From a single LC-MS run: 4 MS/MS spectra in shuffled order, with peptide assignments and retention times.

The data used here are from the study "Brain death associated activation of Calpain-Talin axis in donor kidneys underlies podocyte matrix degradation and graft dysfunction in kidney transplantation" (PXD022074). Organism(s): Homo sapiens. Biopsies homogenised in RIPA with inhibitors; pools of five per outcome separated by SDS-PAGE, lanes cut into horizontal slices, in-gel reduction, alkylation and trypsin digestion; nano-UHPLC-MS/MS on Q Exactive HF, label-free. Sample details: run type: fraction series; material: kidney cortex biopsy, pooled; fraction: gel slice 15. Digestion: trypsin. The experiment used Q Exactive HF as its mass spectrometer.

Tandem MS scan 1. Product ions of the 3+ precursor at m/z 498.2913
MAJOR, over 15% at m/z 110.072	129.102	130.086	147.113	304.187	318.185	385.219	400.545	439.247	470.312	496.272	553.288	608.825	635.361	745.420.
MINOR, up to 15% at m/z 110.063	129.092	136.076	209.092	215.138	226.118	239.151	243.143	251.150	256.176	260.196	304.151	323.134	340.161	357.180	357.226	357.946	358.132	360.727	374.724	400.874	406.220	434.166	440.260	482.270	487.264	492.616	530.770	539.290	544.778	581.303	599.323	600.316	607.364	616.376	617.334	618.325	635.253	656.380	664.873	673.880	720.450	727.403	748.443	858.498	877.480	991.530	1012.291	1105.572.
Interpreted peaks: 110.072: immonium H, 129.102: y1-H2O, 130.086: y1-NH3, 147.113: y1, 239.151: b2-NH3, 243.143: internal NK, 251.150: internal IH, 256.176: b2, 260.196: y2, 318.185: b5++, 357.226: a3, 358.132: internal ENN, 374.724: b6++, 385.219: b3, 439.247: b7++, 487.264: b8-H2O++, 492.616: parent-NH3+++, 496.272: b8++, 544.778: b9-NH3++, 553.288: b9++, 607.364: a5, 608.825: b10-NH3++, 616.376: y5, 617.334: b10++, 635.361: b5, 664.873: b11-H2O++, 673.880: b11++, 720.450: a6, 727.403: y6-H2O, 745.420: y6, 748.443: b6, 858.498: y7, 877.480: b7, 991.530: b8, 1105.572: b9
Putative peptide: VREIHLENNKLK
How sure: 0.99
Elution time: 26.1 minutes

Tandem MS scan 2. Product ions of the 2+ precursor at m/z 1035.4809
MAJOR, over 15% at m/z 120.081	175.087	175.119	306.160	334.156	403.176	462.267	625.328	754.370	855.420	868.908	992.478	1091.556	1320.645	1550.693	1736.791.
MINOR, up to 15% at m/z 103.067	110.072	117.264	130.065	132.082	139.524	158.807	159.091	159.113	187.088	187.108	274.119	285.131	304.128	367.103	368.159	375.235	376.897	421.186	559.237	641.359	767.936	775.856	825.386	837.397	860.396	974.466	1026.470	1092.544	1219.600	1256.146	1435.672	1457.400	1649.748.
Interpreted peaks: 110.072: immonium H, 120.081: immonium F, 159.091: immonium W, 159.113: internal SV-CO, 175.119: y1, 187.108: internal SV, 274.119: internal WS, 306.160: a2, 334.156: b2, 375.235: y3, 403.176: b3-H2O, 421.186: b3, 462.267: y4, 625.328: y5, 754.370: y6, 775.856: y13++, 825.386: y14++, 837.397: y7-H2O, 855.420: y7, 860.396: y15-NH3++, 868.908: y15++, 974.466: y8-H2O, 992.478: y8, 1026.470: parent-H2O++, 1091.556: y9, 1219.600: y10, 1320.645: y11, 1435.672: y12, 1550.693: y13, 1649.748: y14, 1736.791: y15
Putative peptide: FWSVDDTQVHTEYSSLR
How sure: 0.99
Elution time: 49.8 minutes

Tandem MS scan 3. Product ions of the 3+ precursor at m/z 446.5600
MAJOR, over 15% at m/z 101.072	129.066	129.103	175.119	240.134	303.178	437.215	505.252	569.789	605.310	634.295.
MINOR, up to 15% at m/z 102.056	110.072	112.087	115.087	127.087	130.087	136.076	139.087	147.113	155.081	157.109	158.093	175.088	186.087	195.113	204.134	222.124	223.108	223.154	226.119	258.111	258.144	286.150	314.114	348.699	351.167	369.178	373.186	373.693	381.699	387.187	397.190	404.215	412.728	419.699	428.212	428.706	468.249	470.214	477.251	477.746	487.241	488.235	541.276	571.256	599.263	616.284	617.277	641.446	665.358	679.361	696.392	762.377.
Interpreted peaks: 101.072: a2, 102.056: immonium E, 112.087: immonium R-NH3, 129.066: b2, 157.109: y1-H2O, 158.093: y1-NH3, 175.119: y1, 186.087: internal AGG, 258.111: internal GAE, 348.699: y7++, 404.215: y8-NH3++, 412.728: y8++, 468.249: y9-H2O++, 477.251: y9++, 541.276: y11++, 569.789: y12++, 605.310: y13++, 679.361: y7-NH3, 696.392: y7
Putative peptide: GAAGGAEQPGPGGRR
How sure: 0.99
Elution time: 19.2 minutes

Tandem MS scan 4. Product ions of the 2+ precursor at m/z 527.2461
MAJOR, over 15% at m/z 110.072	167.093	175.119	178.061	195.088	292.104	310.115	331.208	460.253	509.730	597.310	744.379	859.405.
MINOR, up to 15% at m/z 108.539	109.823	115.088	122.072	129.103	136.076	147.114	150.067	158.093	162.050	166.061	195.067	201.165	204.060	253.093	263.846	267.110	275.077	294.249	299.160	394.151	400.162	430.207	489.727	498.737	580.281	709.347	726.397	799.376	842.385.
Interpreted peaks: 110.072: immonium H, 158.093: y1-NH3, 167.093: a2, 175.119: y1, 195.088: b2, 253.093: internal HD, 267.110: internal HE, 292.104: b3-H2O, 299.160: y5++, 310.115: b3, 331.208: y3, 400.162: internal HDF, 430.207: y7++, 460.253: y4, 489.727: y8-H2O++, 498.737: y8++, 580.281: y5-NH3, 597.310: y5, 744.379: y6, 842.385: y7-NH3, 859.405: y7
Putative peptide: GHDFHEGVR
How sure: 0.99
Elution time: 21.8 minutes